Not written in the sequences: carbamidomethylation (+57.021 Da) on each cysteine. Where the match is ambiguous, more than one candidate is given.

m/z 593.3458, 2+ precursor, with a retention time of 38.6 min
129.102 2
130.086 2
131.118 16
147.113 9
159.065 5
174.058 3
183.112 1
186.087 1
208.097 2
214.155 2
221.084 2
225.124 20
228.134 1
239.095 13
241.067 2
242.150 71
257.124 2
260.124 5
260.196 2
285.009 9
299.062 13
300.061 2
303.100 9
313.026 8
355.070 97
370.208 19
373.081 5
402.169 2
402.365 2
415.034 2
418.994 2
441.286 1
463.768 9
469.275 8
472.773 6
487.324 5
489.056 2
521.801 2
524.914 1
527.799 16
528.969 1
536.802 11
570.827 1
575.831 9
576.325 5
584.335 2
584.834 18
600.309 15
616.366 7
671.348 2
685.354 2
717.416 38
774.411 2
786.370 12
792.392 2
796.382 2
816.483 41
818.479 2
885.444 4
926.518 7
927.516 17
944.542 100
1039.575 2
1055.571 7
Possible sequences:
1) LQQVTENLIK (confidence 99%)
PTMs: none | Formula: C52H92N14O17 | Precursor error: +0.5 ppm | Protein match: BMP/retinoic acid-inducible neural-specific protein 2 (BRINP2, Q9C0B6) | Residues: 131-140 | Precursor neutral mass: 1184.677 Da | Order not fixed by the main ion series: N7-L8
Identified fragments:
129.102 2 y1-H2O+
130.086 2 y1-NH3+
131.118 16 ?
147.113 9 y1+
159.065 5 ?
174.058 3 ?
183.112 1 ?
186.087 1 ?
208.097 2 ?
214.155 2 a2+
221.084 2 ?
225.124 20 b2-NH3+
228.134 1 internal-QV
239.095 13 ?
241.067 2 ?
242.150 71 b2+
257.124 2 internal-QQ
260.124 5 ?
260.196 2 y2+
285.009 9 ?
299.062 13 ?
300.061 2 ?
303.100 9 ?
313.026 8 ?
355.070 97 ?
370.208 19 b3+
373.081 5 ?
402.169 2 ?
402.365 2 ?
415.034 2 ?
418.994 2 ?
441.286 1 ?
463.768 9 y8-H2O++
469.275 8 b4+
472.773 6 y8++
487.324 5 y4+
489.056 2 ?
521.801 2 ?
524.914 1 ?
527.799 16 y9-H2O++
528.969 1 ?
536.802 11 y9++
570.827 1 ?
575.831 9 ?
576.325 5 ?
584.335 2 precursor-H2O++
584.834 18 precursor-NH3++
600.309 15 ?
616.366 7 y5+
671.348 2 ?
685.354 2 ?
717.416 38 y6+
774.411 2 ?
786.370 12 ?
792.392 2 ?
796.382 2 b7-NH3+
816.483 41 y7+
818.479 2 ?
885.444 4 ?
926.518 7 ?
927.516 17 y8-NH3+
944.542 100 y8+
1039.575 2 b9+
1055.571 7 y9-NH3+

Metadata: Sampled organism(s): Homo sapiens. Fragmentation technique: HCD.